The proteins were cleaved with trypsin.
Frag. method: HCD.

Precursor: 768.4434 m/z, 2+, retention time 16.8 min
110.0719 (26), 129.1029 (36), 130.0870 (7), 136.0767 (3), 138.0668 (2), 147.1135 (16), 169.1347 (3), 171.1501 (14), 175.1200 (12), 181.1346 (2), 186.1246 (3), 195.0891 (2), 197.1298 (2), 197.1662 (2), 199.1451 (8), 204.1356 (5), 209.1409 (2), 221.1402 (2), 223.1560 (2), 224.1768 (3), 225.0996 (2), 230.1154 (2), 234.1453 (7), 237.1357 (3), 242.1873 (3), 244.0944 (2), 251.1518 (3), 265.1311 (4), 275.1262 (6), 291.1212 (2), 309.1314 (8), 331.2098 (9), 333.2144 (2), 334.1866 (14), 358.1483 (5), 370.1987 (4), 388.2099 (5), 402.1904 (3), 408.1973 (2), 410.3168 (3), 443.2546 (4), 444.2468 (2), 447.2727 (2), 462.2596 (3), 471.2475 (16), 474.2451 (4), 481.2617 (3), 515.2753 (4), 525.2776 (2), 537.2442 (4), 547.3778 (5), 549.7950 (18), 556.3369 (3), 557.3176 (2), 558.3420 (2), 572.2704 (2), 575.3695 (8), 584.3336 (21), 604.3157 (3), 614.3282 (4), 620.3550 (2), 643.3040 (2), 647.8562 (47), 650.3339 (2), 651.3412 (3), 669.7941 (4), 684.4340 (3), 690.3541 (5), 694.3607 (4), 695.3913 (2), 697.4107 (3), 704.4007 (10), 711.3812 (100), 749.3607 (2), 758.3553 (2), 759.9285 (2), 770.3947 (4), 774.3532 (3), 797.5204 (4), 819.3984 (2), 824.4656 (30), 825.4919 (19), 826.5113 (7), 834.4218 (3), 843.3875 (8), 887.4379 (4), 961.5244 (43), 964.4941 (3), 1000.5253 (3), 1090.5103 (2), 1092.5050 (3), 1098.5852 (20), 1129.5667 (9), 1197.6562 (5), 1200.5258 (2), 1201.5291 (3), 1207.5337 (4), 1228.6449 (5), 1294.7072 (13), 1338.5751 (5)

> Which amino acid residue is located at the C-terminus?
R, arginine.

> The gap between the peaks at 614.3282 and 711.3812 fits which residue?
They sit 97.0530 apart, and that matches proline (P) (residue mass 97.0528).

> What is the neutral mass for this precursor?
1534.872 Da, from (m/z − 1.00728) × 2.

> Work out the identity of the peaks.
y1 +R 175.12, y3 +GV 331.21, y6 +GPE 614.33, y7 +P 711.38, y8 +I 824.47, y9 +H 961.52, y9^2+ 481.26, y10 +H 1098.59, y10^2+ 549.80, y11 +V 1197.66, y12 +P 1294.71, y12^2+ 647.86, y13^2+ +L 704.40, b2 +KL 242.19, b5 +PVH 575.37, y7-17 694.36, b2-18 224.18, b5-17 558.34, a5 547.38, parent-17^2+ 759.93, internal PV-28 169.13, internal PV 197.13, internal VH-28 209.14, internal HI-28 223.16, internal VH 237.14, internal HI 251.15, internal HH 275.13, internal PVH 334.19, internal HHI 388.21, internal LPVH 447.27, internal PVHH 471.25, internal PVHHI 584.33, imm. H 110.07

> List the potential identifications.
KLPVHHIPGPEGVR
How sure: very strong, 99%
Other possibilities: nothing close
Another precursor seems to contribute: NGHVEIIANDQGNR [z=2] - b3 309.13, b4 408.20, y4 474.25, b5 537.24, y7 774.35, y8 887.44, y9 1000.53, y10 1129.57